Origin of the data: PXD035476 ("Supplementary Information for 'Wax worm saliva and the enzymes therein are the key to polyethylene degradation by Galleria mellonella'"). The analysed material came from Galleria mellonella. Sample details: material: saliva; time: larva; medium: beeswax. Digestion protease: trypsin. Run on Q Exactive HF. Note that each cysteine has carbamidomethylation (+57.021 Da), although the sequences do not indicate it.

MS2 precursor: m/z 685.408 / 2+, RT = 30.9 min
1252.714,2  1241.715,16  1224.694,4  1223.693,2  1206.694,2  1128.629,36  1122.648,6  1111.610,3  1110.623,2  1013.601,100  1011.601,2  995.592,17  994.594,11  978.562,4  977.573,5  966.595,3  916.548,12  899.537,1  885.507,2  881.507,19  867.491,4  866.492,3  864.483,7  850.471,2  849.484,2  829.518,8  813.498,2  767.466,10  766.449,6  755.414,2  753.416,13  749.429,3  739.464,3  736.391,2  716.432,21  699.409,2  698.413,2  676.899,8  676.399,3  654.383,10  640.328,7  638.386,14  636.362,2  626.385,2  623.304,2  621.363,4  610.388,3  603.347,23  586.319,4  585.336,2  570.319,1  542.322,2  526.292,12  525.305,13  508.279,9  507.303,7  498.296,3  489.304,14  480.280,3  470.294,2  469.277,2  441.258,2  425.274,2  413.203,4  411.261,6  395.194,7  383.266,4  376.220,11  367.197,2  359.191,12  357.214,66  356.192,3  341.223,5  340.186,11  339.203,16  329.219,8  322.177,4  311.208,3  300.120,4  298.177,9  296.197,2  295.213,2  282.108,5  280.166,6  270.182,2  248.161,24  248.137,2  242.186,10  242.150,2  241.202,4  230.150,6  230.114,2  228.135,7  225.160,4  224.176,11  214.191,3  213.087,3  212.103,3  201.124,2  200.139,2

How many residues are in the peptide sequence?
It contains 12 residues.

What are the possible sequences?
KLDPSLLNIQTK, probability 0.99

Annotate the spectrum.
200.14 internal LN-CO
201.12 internal SL
212.10 internal QT-H2O
213.09 internal DP
214.19 a2+
224.18 b2-H2O+
225.16 b2-NH3+
228.14 internal LN
230.11 internal QT
230.15 y2-H2O+
242.15 internal IQ
242.19 b2+
248.16 y2+
280.17 internal PSL-H2O
282.11 internal DPS-H2O
298.18 internal PSL
300.12 internal DPS
329.22 a3+
339.20 b3-H2O+
340.19 b3-NH3+
356.19 internal NIQ
357.21 b3+
359.19 y3-NH3+
376.22 y3+
411.26 internal PSLL
413.20 internal LDPS
441.26 b8++
469.28 internal LNIQ
489.30 y4+
498.30 y9-H2O++
507.30 y9++
525.31 internal PSLLN
585.34 y5-H2O+
586.32 y5-NH3+
603.35 y5+
621.36 y11++
626.39 a6+
638.39 internal PSLLNI
654.38 b6+
676.40 prec-H2O++
676.90 prec-NH3++
699.41 y6-NH3+
716.43 y6+
767.47 b7+
829.52 y7+
864.48 b8-NH3+
881.51 b8+
916.55 y8+
966.60 a9+
977.57 b9-NH3+
994.59 b9+
995.59 y9-H2O+
1013.60 y9+
1110.62 y10-H2O+
1111.61 y10-NH3+
1122.65 b10+
1128.63 y10+
1223.69 b11+
1224.69 y11-NH3+
1241.72 y11+

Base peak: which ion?
Ion y9+ is the peak at m/z 1013.601: the last 9 residues (PSLLNIQTK), charge 1+.

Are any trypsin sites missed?
Missed after K1; count 1.

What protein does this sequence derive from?
Arylphorin (LOC113516268, Q24995), residues 29 to 40.

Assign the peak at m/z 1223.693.
For m/z 1223.693, the assignment is b11+: the first 11 residues (KLDPSLLNIQT), charge 1+.